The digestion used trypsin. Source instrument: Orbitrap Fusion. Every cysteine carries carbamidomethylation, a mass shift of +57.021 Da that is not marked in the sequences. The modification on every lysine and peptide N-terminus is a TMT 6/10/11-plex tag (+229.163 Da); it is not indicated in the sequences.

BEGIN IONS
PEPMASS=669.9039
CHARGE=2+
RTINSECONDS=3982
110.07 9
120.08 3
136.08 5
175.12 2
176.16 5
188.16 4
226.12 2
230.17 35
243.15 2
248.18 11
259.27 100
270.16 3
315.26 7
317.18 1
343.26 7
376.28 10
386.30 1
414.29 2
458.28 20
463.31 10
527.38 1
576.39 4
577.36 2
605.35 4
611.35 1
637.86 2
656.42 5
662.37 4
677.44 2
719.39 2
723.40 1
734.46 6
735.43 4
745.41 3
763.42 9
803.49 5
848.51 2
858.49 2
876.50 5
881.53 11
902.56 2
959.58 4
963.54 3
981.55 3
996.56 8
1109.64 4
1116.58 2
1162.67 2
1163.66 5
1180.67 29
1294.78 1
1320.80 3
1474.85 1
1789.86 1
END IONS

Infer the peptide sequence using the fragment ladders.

Since the precursor at m/z 669.9039 has charge 2+, its neutral mass is 1337.793 Da.

Here is the y series, read from the C-terminus and starting from water plus a proton (19.018):
y1 376.28: +357.26 = K(+229.16)
y2 463.31: +87.03 = S
y3 576.39: +113.08 = L/I
y4 677.44: +101.05 = T
y5 734.46: +57.02 = G
y6 881.53: +147.07 = F
y7 996.56: +115.03 = D
MH+ - last y ion: 342.24 = L/I with the terminal +229.16

b series, N-terminal end first, starting from the mass of a proton (1.007):
b1 343.26: +342.25 = L/I with the terminal +229.16
b2 458.28: +115.02 = D
b3 605.35: +147.07 = F
b4 662.37: +57.02 = G
b5 763.42: +101.05 = T
b6 876.50: +113.08 = L/I
b7 963.54: +87.04 = S
From the last b ion up to MH+ less water: 357.25 = K(+229.16)

The matching peptide is LDFGTISK; 1337.796 Da is its calculated mass. Caveat: nothing in these steps tells L from I.

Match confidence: almost certain
Matched peaks: imm. F = 120.08, whole tag = 230.17, a1 = 315.26, b1 = 343.26, y1 = 376.28, b2 = 458.28, y2 = 463.31, y3 = 576.39, a3 = 577.36, b3 = 605.35, b4 = 662.37, y4 = 677.44, y5 = 734.46, a5 = 735.43, b5-H2O = 745.41, b5 = 763.42, a6 = 848.51, b6-H2O = 858.49, b6 = 876.50, y6 = 881.53, b7 = 963.54, y7 = 996.56